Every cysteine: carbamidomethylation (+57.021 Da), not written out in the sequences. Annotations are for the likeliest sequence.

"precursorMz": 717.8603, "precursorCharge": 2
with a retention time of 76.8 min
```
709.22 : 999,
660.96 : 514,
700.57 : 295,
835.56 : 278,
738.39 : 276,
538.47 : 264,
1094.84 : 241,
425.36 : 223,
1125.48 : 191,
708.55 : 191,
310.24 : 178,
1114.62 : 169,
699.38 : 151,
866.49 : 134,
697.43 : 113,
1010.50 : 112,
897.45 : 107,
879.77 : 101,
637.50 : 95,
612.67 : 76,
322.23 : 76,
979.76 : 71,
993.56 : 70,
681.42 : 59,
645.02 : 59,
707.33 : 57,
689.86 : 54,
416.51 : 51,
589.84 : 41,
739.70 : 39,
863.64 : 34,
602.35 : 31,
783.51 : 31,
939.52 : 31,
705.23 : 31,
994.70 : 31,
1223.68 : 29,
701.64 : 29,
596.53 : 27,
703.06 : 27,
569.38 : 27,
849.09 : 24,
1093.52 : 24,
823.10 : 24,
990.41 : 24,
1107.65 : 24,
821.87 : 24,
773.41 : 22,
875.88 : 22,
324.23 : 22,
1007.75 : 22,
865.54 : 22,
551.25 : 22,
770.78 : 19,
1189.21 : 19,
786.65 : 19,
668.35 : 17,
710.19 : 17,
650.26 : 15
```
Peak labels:
310.24 y2 +YK
425.36 y3 +D
538.47 y4 +L
637.50 y5 +V
738.39 y6 +T
866.49 y7 +Q
979.76 y8 +L
1094.84 y9 +D
1223.68 y10 +E
660.96 y11^2+ +P
569.38 b5
697.43 b6 +Q
897.45 b8 +TV
1010.50 b9 +L
1125.48 b10 +D
324.23 b3-17
551.25 b5-18
993.56 b9-17
1107.65 b10-18
709.22 parent-18^2+
994.70 b9-17 13C
First choice: NPEDLQTVLDYK
Probability correct: 99%
Modified residues: none
Elemental formula: C63H99N15O23
Theoretical neutral mass: 1433.7038 Da
Precursor mass error: +1.5 ppm
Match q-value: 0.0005
Protein match: Uroporphyrinogen decarboxylase (HEM12, P32347)
Organism: Saccharomyces cerevisiae
Neutral mass: 1433.706 Da

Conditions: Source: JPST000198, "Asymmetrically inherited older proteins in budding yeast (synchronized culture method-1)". Sample species: Saccharomyces cerevisiae. Sample details: material: mother cells; treatment: alpha-factor synchronization; time: one cell cycle after G1 release; fraction: fraction 2. Digestion enzyme: trypsin. Data were collected on LTQ Orbitrap. Fragment m/z values are accurate only to about 0.5.